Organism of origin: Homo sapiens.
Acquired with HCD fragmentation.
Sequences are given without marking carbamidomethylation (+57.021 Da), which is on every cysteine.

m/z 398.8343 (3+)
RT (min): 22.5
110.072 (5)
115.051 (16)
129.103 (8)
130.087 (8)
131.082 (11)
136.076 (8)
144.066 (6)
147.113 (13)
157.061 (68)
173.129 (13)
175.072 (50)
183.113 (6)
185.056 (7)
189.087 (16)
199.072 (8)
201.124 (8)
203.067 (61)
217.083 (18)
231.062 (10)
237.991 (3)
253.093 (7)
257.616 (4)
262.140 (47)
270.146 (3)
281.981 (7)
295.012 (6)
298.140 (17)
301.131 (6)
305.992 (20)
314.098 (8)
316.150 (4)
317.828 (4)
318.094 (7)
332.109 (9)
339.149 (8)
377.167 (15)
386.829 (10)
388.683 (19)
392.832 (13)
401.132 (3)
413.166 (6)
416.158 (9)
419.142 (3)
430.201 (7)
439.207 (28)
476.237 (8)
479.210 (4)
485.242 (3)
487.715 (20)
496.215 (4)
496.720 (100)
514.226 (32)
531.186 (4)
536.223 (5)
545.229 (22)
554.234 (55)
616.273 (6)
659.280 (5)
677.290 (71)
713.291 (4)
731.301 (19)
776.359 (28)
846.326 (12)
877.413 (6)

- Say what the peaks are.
  110.072 is H immonium | 129.103 is y1-H2O | 130.087 is y1-NH3 | 136.076 is Y immonium | 147.113 is y1 | 173.129 is int TV-CO | 175.072 is a2 | 183.113 is int TV-H2O | 185.056 is b2-H2O | 189.087 is y3++ | 199.072 is int DT-H2O | 201.124 is int TV | 203.067 is b2 | 217.083 is int DT | 231.062 is int DD | 253.093 is int HD | 257.616 is y4++ | 262.140 is y2 | 298.140 is int DTV-H2O | 301.131 is int YH | 314.098 is int DDT-H2O | 316.150 is int DTV | 318.094 is b3 | 332.109 is int DDT | 339.149 is y5++ | 377.167 is y3 | 388.683 is y6++ | 392.832 is precursor-H2O+++ | 401.132 is b4-H2O | 416.158 is int YHD | 419.142 is b4 | 430.201 is y7-H2O++ | 439.207 is y7++ | 487.715 is y8-H2O++ | 496.215 is y4-H2O | 496.720 is y8++ | 514.226 is y4 | 531.186 is int YHDD | 545.229 is y9-H2O++ | 554.234 is y9++ | 659.280 is y5-H2O | 677.290 is y5 | 776.359 is y6 | 877.413 is y7

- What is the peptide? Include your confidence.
  SDDTVYHDDK (confidence 99%)

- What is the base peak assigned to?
  The identity of the m/z 496.720 peak is y8++: the last 8 residues (DTVYHDDK), charge 2+.

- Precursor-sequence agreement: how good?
  The calculated value is m/z 398.8352, and the resulting error is -2.2 ppm.

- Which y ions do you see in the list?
  y1, y2, y3, y4, y5, y6, y7, y8 and y9.

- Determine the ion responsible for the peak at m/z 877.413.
  Peak m/z 877.413 -> y7: the last 7 residues (TVYHDDK), charge 1+.